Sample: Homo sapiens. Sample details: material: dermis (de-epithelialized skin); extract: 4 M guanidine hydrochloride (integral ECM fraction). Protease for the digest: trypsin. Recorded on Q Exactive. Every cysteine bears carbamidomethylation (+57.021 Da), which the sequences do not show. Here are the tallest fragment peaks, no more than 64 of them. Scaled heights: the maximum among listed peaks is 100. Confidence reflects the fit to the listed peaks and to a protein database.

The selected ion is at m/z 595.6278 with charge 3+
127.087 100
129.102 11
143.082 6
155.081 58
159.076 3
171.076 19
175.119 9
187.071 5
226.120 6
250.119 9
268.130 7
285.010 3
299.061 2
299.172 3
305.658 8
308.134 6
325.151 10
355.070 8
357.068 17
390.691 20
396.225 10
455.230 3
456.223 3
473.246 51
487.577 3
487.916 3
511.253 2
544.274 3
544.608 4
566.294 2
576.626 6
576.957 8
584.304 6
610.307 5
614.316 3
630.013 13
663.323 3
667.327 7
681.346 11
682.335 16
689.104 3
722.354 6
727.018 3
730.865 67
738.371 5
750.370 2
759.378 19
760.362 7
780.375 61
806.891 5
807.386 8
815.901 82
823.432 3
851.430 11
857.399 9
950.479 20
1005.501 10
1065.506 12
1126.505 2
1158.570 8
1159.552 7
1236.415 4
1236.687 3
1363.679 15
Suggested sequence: GPP[Oxidation]GPP[Oxidation]GKDGLP[Oxidation]GHP[Oxidation]GQR - 0.75 or something unlisted - 0.25
Neutral mass: 1783.862 Da
Labelled peaks: 127.087 a2; 143.082 int P[Oxidation]G-CO; 155.081 b2; 171.076 int P[Oxidation]G; 175.119 y1; 250.119 b3-H2O; 268.130 b3; 299.172 int P[Oxidation]GK; 305.658 y5++; 308.134 int P[Oxidation]GH; 325.151 b4; 390.691 y7++; 396.225 int PP[Oxidation]GK; 456.223 y4-NH3; 473.246 y4; 511.253 int PP[Oxidation]GKD; 544.274 y16+++; 544.608 y16+++ M+1; 566.294 int P[Oxidation]GPP[Oxidation]GK; 584.304 int P[Oxidation]GKDGL; 610.307 y5; 667.327 y6; 682.335 y13++; 722.354 y14-NH3++; 730.865 y14++; 750.370 y15-H2O++; 759.378 y15++; 780.375 y7; 806.891 y16-H2O++; 807.386 y16-NH3++; 815.901 y16++; 950.479 y9; 1005.501 b11; 1065.506 y10; 1363.679 y13